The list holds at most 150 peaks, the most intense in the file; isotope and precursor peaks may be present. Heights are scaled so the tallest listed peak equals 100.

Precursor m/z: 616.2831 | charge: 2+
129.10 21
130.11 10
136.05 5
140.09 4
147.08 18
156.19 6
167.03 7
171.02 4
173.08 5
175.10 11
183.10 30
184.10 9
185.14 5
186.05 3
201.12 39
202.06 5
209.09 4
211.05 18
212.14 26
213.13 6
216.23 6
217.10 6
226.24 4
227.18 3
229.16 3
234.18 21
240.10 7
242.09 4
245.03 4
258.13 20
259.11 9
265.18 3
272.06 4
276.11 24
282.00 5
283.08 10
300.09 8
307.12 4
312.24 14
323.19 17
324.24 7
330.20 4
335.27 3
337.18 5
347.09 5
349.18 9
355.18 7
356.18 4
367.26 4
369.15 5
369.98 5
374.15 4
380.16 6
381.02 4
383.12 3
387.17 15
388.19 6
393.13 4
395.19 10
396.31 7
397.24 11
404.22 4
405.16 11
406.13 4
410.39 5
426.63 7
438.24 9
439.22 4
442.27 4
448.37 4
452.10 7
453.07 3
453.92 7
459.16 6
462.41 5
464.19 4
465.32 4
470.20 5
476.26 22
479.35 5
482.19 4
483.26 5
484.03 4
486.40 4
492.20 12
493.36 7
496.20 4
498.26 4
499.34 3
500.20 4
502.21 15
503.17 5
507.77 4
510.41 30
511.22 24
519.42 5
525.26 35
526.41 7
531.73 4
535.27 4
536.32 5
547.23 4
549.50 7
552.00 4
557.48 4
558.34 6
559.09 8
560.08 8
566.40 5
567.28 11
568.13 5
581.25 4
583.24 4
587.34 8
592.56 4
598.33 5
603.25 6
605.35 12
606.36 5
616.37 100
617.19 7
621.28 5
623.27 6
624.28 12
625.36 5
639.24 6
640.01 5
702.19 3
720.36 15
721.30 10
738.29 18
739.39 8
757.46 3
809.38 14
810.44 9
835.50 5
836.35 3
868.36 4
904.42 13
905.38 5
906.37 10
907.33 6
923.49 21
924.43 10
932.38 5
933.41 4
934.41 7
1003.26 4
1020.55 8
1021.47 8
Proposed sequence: IPNANVSGS[+79.9663]HR
ID confidence: 0.98
Elemental formula: C47H79N18O19P | Theoretical neutral mass: 1230.5506 Da | Precursor error: +0.8 ppm | Explained intensity: 20% | Bonds covered: 7 of 10 | Protein: A-type voltage-gated potassium channel KCND2 (Kcnd2, Q9Z0V2) | Residues the ladder does not order: I1-P2, N3-N5
Matched peaks: y1 at 175.10, a2 at 183.10, b2 at 211.05, y2 at 312.24, y4-H3PO4 at 438.24, y3 at 479.35, b5 at 510.41, y5-H3PO4 at 525.26, y5-H3PO4 M+1 at 526.41, y4 at 536.32, y5 at 623.27, y6-H3PO4 at 624.28, y6-H3PO4 M+1 at 625.36, y7-H3PO4 at 738.29, y7-H3PO4 M+1 at 739.39, y8-H3PO4 at 809.38, y9-H3PO4 at 923.49, y9-H3PO4 M+1 at 924.43, y10-H3PO4 at 1020.55

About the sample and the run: The analysed material came from Mus musculus. Acquired on Orbitrap Fusion Lumos. Fragment masses are of low resolution, good to about 0.5 m/z.